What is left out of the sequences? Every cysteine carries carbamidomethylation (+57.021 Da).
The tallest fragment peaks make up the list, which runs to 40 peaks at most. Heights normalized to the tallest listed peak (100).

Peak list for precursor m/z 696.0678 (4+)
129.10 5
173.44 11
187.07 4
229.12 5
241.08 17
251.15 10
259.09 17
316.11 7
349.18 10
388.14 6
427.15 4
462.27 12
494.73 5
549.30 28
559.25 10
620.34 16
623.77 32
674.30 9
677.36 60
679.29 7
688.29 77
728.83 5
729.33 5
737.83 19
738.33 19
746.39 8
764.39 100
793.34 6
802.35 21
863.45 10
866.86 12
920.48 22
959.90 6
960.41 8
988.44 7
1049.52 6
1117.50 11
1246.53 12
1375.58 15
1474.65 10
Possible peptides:
1. LHVAHGEDEEEEVEEEGVSGASLSSR (0.99)
Modifications: none; Chemical formula: C113H177N33O49; Theoretical neutral mass: 2780.2373 Da; Intensity explained: 96%; Precursor neutral mass: 2780.242 Da; Residues whose order the peaks leave open: L1-H2, V3-E9, S24-R26
Fragment assignments:
GE internal 187.07
EV internal 229.12
EE-H2O internal 241.08
b2 251.15
EE internal 259.09
EEG internal 316.11
y3 349.18
EEE internal 388.14
y4 462.27
b9++ 494.73
y5 549.30
b10++ 559.25
y6 620.34
b11++ 623.77
y7 677.36
b12-H2O++ 679.29
b12++ 688.29
b13-H2O++ 728.83
b13-H2O++ M+1 729.33
b13++ 737.83
b13++ M+1 738.33
y8-H2O 746.39
y8 764.39
b14-H2O++ 793.34
b14++ 802.35
y9 863.45
b15++ 866.86
y10 920.48
b17++ 959.90
b17++ M+1 960.41
b9 988.44
y11 1049.52
b10 1117.50
b11 1246.53
b12 1375.58
b13 1474.65

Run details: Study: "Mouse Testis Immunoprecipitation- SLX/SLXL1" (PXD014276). The sample is from Mus musculus. Experimental condition: material: testis lysate; treatment: SLX/SLXL1 antibody immunoprecipitation. Cleaved with trypsin. These are HCD spectra.